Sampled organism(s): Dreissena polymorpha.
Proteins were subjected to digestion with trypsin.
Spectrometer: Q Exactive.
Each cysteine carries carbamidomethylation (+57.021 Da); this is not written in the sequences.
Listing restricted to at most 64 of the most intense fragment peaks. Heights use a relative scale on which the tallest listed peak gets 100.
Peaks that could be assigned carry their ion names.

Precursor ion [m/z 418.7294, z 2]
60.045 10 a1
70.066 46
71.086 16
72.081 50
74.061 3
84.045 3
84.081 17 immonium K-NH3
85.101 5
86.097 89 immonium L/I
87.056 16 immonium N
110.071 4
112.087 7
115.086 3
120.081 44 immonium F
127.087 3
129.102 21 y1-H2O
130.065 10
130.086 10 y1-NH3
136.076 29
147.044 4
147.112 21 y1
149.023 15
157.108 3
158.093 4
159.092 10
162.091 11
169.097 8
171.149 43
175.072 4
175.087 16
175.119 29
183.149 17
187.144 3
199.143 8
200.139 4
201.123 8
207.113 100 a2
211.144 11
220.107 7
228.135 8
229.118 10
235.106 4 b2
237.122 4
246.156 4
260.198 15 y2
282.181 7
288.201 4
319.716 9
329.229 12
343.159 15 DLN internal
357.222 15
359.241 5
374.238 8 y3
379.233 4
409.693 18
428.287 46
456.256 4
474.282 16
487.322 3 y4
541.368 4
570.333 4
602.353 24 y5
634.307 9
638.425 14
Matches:
#1 SFDLNLK, probable, 95%
Precursor mass error: +0.3 ppm
Explained intensity: 41%
Backbone bonds with an ion: 5 of 6
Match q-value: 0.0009